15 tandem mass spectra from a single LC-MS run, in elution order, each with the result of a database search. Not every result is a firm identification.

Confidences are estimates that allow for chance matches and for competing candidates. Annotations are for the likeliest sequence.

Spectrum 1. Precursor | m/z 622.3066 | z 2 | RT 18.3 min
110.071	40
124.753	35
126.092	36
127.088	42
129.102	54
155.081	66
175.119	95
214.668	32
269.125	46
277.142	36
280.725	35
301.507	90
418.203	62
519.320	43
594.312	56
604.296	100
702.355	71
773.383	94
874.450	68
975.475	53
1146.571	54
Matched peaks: y1 +R (175.119), y4 +GAD (418.203), y7 +NAV (702.355), y8 +A (773.383), y9 +T (874.450), y10 +T (975.475), y12 +GN (1146.571), b2 +PG (155.081), b3 +N (269.125), a2 (127.088)
Candidate sequences: {"PGNTTANAVGADR": "99%"}
Cleavages seen: 8 of 12 | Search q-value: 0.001

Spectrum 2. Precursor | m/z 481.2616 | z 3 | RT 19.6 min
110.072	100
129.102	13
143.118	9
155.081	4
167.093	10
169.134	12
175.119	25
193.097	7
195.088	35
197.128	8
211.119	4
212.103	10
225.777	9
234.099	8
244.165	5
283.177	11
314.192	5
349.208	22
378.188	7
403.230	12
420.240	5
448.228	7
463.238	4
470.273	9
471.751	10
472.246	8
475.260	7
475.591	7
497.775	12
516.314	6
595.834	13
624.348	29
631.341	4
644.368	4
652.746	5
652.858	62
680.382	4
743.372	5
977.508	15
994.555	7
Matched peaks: y1 +R (175.119), y4 +PTP (470.273), y6²⁺ +AR (349.208), y9 +PAE (994.555), y9²⁺ (497.775), y11²⁺ +PV (595.834), y12²⁺ +G (624.348), y13²⁺ +G (652.858), b2 +HG (195.088), b5 +GPV (448.228), y6-NH3 (680.382), y9-NH3 (977.508), b3-H2O (234.099), a2 (167.093), parent-H2O³⁺ (475.260), parent-NH3³⁺ (475.591), internal-GP (155.081), internal-PV-CO (169.134), internal-PV (197.128), internal-GGP (212.103), imm(H) (110.072)
Candidate sequences: {"HGGPVPAEARPTPR": "99%"}
Cleavages seen: 7 of 13 | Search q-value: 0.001

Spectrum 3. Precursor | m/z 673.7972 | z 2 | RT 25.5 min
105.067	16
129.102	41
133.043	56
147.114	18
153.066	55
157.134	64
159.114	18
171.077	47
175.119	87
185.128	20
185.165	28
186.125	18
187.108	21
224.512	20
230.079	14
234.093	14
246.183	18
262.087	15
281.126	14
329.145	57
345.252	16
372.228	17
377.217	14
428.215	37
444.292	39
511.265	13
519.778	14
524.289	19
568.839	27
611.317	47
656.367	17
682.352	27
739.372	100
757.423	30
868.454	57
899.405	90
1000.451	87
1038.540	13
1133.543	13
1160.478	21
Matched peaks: y1 +R (175.119), y3 +TT (377.217), y4 +F (524.289), y5 +S (611.317), y6 +A (682.352), y7 +G (739.372), y8 +C(+57.02) (899.405), y9 +T (1000.451), y10 +C(+57.02) (1160.478), b2 +VS (187.108), a2 (159.114), imm(C(cam)) (133.043)
Candidate sequences: {"VSC(+57.02)TC(+57.02)GASFTTR": "99%"}
Cleavages seen: 9 of 11 | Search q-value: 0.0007 | Taxon: Streptomyces peucetius

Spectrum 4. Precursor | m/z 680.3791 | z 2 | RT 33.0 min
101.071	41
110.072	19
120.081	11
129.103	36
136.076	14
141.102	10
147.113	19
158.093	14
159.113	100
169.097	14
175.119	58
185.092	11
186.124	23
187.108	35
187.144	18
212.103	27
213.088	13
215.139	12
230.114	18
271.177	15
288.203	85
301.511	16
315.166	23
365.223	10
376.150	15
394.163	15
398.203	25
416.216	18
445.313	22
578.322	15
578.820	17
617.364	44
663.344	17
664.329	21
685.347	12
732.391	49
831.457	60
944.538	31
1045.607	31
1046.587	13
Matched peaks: y1 +K (147.113), y3 +K(+57.02)L (445.313), y5 +GD (617.364), y6 +D (732.391), y7 +V (831.457), y8 +L (944.538), y9 +T (1045.607), b2 +SV (187.108), b3 +Q (315.166), b4 +T (416.216), y1-H2O (129.103), y10-H2O²⁺ (578.322), y10-NH3²⁺ (578.820), b2-H2O (169.097), b4-H2O (398.203), a2 (159.113), internal-TL-CO (187.144), internal-QT-H2O (212.103), internal-TL (215.139), internal-QT (230.114), imm(Q) (101.071)
Candidate sequences: {"SVQTLVDGDK(+57.02)LK": "70%", "anything else": "30%"}

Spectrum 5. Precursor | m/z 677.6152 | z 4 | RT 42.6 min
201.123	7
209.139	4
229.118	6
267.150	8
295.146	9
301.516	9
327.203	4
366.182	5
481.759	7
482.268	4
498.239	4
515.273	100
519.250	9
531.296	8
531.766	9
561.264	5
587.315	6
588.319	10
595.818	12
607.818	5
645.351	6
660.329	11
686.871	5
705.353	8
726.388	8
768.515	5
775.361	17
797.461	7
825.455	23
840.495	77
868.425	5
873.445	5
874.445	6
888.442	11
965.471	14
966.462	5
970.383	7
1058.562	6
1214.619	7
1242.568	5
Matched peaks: y4 (561.264), y5 +V (660.329), y6 +D (775.361), y7 +L (888.442), y10 +PTK (1214.619), y10²⁺ (607.818), b8 (726.388), b9 +V (825.455), b10²⁺ +H (481.759), b11²⁺ +V (531.296), b12²⁺ +E (595.818), b13²⁺ +V (645.351), b14-H2O²⁺ (686.871), a9 (797.461), internal-PTK (327.203)
Candidate sequences: {"GGGRGDLIVHVEVTTPTKLDVEQER with an M+2 precursor": "90%"}
Cleavages seen: 11 of 24 | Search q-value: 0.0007 | Taxon: Streptomyces peucetius

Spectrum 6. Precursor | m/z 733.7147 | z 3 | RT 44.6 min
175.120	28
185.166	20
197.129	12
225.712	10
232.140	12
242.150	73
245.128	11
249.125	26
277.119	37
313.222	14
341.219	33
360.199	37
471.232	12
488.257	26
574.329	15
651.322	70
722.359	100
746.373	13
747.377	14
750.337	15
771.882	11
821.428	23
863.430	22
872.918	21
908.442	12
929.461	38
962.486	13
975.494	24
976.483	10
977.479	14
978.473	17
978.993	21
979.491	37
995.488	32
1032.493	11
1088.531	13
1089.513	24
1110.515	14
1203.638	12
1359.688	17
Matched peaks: y1 +R (175.120), y2 +G (232.140), y4 +GA (360.199), y5 +Q (488.257), y6 +Y (651.322), y7 +A (722.359), y8 +V (821.428), y10 +SS (995.488), y11 +D (1110.515), y14²⁺ +RYI (771.882), y16²⁺ +SD (872.918), y17²⁺ +I (929.461), y18²⁺ +V (978.993), b3 +GAI (242.150), b4 +V (341.219), b11 (1203.638), y5-NH3 (471.232), y10-H2O (977.479), y10-NH3 (978.473), b13-H2O (1359.688), b19-NH3²⁺ (975.494), a4 (313.222), y18²⁺ iso1 (979.491)
Candidate sequences: {"GAIVISDRYIDSSVAYQGAGR with an M+1 precursor": "99%"}
Cleavages seen: 13 of 20 | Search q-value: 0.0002

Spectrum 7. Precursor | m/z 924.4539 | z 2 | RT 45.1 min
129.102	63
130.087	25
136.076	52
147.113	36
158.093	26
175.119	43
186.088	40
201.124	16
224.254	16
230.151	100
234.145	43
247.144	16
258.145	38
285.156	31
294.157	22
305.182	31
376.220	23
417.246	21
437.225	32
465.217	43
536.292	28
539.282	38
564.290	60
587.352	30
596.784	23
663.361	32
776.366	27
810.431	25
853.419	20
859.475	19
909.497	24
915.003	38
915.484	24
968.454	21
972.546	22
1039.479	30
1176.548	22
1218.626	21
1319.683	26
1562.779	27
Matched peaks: y1 +R (175.119), y3 +LE (417.246), y5 +GI (587.352), y9 (972.546), y11 +N(+0.98)M (1218.626), y1-NH3 (158.093), a3 (258.145)
Candidate sequences: {"DAVNETN(+0.98)MNTAVGILER": "40%", "DAVNETNMNTAVGILER with an M+1 precursor": "10%", "anything else": "50%"}

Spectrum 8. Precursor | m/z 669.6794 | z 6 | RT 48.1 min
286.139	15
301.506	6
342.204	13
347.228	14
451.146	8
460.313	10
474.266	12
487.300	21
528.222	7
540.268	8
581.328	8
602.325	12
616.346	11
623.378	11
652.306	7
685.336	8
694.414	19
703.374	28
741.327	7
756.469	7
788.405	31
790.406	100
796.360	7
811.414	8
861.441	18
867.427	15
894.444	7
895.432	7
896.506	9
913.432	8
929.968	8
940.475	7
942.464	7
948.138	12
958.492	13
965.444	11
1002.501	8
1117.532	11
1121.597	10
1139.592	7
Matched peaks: y4 (487.300), y5 +E (616.346), y6 +S (703.374), y7 +S (790.406), y8 +A (861.441), y9 +P (958.492), b3 +LVE (342.204), y9-H2O (940.475), internal-VAD (286.139)
Candidate sequences: {"LVELGADFHAAAPFTAHVVADRNLHTGQNPASSEQLAR with an M+2 precursor": "50%", "LVELGADFHAAAPFTAHVVADRN(+0.98)LHTGQNPASSEQLAR with an M+1 precursor": "5%", "anything else": "45%"}

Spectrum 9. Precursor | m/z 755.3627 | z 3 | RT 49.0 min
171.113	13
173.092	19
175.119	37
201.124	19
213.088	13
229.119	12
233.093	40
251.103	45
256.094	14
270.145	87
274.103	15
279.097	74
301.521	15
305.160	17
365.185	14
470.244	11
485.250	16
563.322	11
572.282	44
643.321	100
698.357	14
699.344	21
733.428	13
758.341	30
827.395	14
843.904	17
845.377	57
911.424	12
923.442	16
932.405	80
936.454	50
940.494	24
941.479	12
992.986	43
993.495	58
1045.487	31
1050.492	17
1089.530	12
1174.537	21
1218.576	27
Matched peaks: y1 +R (175.119), y3 +YF (485.250), y4 +S (572.282), y5 +A (643.321), y6 +D (758.341), y7 +S (845.377), y8 +S (932.405), y9 +L (1045.487), y10 +E (1174.537), y14²⁺ (843.904), y16²⁺ +GQ (936.454), y17²⁺ +L (992.986), y18²⁺ +D (1050.492), b2 +YD (279.097), b9 (1089.530), b10 +E (1218.576), y2-NH3 (305.160), a2 (251.103), internal-LG (171.113), internal-LS (201.124), internal-DL (229.119), internal-SDA-H2O (256.094), internal-SDA (274.103), internal-GQQR (470.244), y17²⁺ iso1 (993.495)
Candidate sequences: {"YDLGQQRVEELSSDASYFR with an M+1 precursor": "99%"}
Cleavages seen: 13 of 18 | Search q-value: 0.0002

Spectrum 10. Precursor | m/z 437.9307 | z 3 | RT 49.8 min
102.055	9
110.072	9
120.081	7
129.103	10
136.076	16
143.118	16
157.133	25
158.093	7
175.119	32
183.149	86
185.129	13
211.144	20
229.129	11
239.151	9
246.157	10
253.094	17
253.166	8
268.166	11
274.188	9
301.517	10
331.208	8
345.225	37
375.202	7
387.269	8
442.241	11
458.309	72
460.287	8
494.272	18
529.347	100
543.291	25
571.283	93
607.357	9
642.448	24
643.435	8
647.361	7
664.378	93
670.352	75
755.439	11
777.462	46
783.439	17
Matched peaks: y2 +RA (246.157), y3 +V (345.225), y4 +L (458.309), y5 +A (529.347), b3 +(+57.02)-IRD (442.241), b4 +E (571.283), b5 +V (670.352), b6 +L (783.439), y2-NH3 (229.129), a1 (143.118), a4 (543.291), a6 (755.439), internal-LA-CO (157.133), internal-LA (185.129), imm(E) (102.055)
Candidate sequences: {"(+57.02)-IRDEVLALVRA": "45%", "IRD(+57.02)EVLALVRA": "25%", "anything else": "30%"}

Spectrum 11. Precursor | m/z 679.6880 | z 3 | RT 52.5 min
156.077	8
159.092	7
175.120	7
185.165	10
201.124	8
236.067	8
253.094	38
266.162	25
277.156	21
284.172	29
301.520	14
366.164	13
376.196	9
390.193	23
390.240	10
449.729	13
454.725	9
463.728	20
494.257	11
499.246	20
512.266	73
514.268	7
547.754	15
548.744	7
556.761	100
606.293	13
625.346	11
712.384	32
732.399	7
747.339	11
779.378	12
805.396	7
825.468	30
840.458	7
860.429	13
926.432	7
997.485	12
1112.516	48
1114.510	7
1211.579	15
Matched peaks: y2 +HK (284.172), y4 +PM (512.266), y5 +L (625.346), y6 +S (712.384), y7 +L (825.468), b2 +DH (253.094), b6 (779.378), b6²⁺ (390.193), b7²⁺ +F (463.728), b8 +A (997.485), b8²⁺ (499.246), b9 +D (1112.516), b9²⁺ (556.761), b10 +V (1211.579), b10²⁺ (606.293), y2-H2O (266.162), y4-H2O (494.257), b7-H2O²⁺ (454.725), b9-H2O²⁺ (547.754), internal-LS (201.124)
Candidate sequences: {"DHLRQEFADVLSLPMHK with an M+1 precursor": "99%"}
Cleavages seen: 10 of 16 | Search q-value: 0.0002

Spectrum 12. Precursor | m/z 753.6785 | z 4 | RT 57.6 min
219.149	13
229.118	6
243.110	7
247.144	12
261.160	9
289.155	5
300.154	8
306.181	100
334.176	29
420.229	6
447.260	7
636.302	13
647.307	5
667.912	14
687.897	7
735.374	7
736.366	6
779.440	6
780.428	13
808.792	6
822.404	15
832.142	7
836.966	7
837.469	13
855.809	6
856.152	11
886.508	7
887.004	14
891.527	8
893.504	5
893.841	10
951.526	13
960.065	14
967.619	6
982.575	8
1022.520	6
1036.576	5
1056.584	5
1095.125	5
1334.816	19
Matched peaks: y8 (967.619), y12 (1334.816), y12²⁺ (667.912), y16²⁺ (891.527), y17²⁺ +H (960.065), y20²⁺ +GNV (1095.125), y21³⁺ +F (779.440), y23³⁺ +AS (832.142), y24³⁺ +A (855.809), y25³⁺ +L (893.504), b2 +(+57.02)-YL (334.176), b3 +L (447.260), b23³⁺ (837.469), a2 (306.181), y24³⁺ iso1 (856.152), y25³⁺ iso1 (893.841)
Candidate sequences: {"(+57.02)-YLLAASFGNVHGVYKPGNVVLRPELLK": "35%", "anything else": "65%"}

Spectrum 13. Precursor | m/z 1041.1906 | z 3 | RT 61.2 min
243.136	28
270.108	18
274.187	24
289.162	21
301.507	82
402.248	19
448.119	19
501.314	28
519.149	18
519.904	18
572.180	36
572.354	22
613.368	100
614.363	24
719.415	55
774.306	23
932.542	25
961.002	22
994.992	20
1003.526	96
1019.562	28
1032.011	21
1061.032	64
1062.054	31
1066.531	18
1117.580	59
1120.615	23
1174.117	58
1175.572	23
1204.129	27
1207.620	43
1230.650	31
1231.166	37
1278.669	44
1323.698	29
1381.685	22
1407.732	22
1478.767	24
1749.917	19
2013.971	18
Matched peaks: y3 +GGR (289.162), y4 +I (402.248), y5 +V (501.314), y6 +A (572.354), y7 +F (719.415), y9 +NV (932.542), y10 +S (1019.562), y11 +T (1120.615), y12 +S (1207.620), y13 +A (1278.669), y14 +E (1407.732), y15 +A (1478.767), y20²⁺ (1003.526), y21²⁺ +N(+0.98) (1061.032), y22²⁺ +L (1117.580), y23²⁺ +L (1174.117), y24²⁺ +I (1230.650), y26²⁺ +DA (1323.698), b8 (774.306), y20-NH3²⁺ (994.992), b6-H2O (572.180)
Candidate sequences: {"AAGC(+57.02)DDAILLN(+0.98)SRGQVAEASTSNVFAVIGGR with an M+1 precursor": "90%"}
Cleavages seen: 18 of 30

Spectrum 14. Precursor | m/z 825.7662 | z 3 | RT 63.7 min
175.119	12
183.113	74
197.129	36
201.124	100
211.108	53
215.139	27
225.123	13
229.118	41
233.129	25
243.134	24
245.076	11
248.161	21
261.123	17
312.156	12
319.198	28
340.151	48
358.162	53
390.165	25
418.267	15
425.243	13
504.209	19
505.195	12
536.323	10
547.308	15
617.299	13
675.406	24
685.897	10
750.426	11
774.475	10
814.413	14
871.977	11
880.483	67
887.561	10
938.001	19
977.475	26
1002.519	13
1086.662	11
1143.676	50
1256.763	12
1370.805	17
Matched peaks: y2 +TK (248.161), y3 +A (319.198), y4 +V (418.267), y5 +E (547.308), y6 +K (675.406), y7 +V (774.475), y8 +L (887.561), y10 +AQ (1086.662), y11 +G (1143.676), y12 +L (1256.763), y13 +N (1370.805), y13²⁺ (685.897), y14²⁺ +E (750.426), y16²⁺ +PY (880.483), y17²⁺ +D (938.001), y18²⁺ +E (1002.519), b2 +EV (229.118), b3 +E (358.162), y16-NH3²⁺ (871.977), b2-H2O (211.108), b3-H2O (340.151), a2 (201.124), internal-EI-CO (215.139), internal-EI-H2O (225.123), internal-PY-CO (233.129), internal-EI (243.134), internal-ED (245.076), internal-PY (261.123), internal-PYE (390.165), internal-PYEN (504.209), internal-EDPY (505.195)
Candidate sequences: {"EVEIEDPYENLGAQLVKEVATK with an M+1 precursor": "99%"}
Cleavages seen: 17 of 21 | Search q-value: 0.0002

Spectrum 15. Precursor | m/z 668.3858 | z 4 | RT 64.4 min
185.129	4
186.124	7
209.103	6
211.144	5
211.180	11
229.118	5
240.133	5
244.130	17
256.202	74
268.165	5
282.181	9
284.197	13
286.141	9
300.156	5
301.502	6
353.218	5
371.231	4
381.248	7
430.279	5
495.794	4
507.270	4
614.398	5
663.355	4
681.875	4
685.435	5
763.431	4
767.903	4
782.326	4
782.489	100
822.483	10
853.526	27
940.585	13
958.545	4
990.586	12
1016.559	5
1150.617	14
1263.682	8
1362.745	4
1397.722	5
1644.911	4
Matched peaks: y4 (430.279), y6 +AL (614.398), y7 +A (685.435), y8 +P (782.489), y9 +A (853.526), y10 +H (990.586), y10²⁺ (495.794), y11 +C(+57.02) (1150.617), y12 +L (1263.682), y13 +V (1362.745), y16²⁺ +PLA (822.483), y19²⁺ +SGK (958.545), b2 +(+57.02)-LL (284.197), a2 (256.202), internal-AL (185.129), internal-GK (186.124), internal-HA (209.103), internal-PL (211.144), internal-LD (229.118), internal-APA (240.133), internal-TAA (244.130), internal-PLA (282.181), internal-ALD (300.156), internal-PAAL (353.218), internal-PLAV (381.248)
Candidate sequences: {"(+57.02)-LLTAALDSGKPLAVLC(+57.02)HAPAALLAAR": "25%", "anything else": "75%"}

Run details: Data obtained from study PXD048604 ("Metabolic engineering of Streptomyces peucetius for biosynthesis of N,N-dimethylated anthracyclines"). Sample: Streptomyces peucetius subsp. caesius. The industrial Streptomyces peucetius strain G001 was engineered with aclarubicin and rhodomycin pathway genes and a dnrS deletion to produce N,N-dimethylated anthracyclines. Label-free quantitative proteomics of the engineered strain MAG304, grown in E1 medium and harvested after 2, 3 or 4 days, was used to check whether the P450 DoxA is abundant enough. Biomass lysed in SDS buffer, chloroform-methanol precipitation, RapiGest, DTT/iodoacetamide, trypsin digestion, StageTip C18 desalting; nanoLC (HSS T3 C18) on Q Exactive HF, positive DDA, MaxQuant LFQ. Enzymatic digestion was performed using trypsin. Spectra were acquired by HCD fragmentation; the instrument was Q Exactive HF.